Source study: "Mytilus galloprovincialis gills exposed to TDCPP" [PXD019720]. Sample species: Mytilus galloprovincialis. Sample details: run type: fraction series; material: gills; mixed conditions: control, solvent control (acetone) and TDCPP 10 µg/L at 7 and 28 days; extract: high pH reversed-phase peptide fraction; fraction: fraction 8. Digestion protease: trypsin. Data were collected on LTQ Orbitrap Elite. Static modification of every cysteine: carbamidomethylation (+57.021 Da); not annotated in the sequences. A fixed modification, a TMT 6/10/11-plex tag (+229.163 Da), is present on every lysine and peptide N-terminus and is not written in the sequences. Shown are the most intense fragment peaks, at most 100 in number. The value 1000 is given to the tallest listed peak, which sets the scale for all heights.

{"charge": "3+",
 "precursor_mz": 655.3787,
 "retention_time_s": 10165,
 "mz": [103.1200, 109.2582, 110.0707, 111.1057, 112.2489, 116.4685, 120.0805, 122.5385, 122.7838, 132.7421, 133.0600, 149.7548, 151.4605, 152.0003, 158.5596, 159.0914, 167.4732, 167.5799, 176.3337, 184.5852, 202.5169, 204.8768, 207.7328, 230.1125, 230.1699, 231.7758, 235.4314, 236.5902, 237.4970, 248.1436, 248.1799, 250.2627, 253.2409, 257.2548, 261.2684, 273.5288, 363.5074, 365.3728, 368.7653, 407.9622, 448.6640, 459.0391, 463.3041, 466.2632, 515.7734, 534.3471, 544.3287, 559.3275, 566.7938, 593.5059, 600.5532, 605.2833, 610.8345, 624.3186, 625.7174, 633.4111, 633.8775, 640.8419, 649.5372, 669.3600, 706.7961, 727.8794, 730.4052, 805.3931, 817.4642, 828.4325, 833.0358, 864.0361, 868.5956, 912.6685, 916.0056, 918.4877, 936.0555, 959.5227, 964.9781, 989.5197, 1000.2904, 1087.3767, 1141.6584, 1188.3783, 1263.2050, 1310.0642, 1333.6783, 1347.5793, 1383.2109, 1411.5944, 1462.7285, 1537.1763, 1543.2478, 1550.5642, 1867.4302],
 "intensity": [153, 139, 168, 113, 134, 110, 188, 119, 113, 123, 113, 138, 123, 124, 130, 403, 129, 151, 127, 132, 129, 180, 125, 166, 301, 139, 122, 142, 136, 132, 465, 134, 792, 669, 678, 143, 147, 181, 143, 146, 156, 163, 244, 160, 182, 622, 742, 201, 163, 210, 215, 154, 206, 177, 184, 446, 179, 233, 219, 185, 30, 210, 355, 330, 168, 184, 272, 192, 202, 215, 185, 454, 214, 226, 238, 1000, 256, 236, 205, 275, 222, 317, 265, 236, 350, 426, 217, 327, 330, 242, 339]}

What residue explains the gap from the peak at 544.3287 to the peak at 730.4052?
Delta = 186.0765; match: tryptophan (W) (residue mass 186.0793).

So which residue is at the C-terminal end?
Residue: lysine (K).

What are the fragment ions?
463.3041 is y2; 534.3471 is y3; 633.4111 is y4; 544.3287 is b3; 730.4052 is b4; 918.4877 is b6; 989.5197 is b7; 159.0914 is W immonium; 230.1699 is tag ion

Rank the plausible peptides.
QSVWTSAISAAVASK
Conf.: 0.99
Other contenders: none

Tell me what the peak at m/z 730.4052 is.
m/z 730.4052 corresponds to b4, i.e. the first 4 residues (QSVW), charge 1+.

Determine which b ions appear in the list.
b3, b4, b6 and b7.

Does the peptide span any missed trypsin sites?
It has none.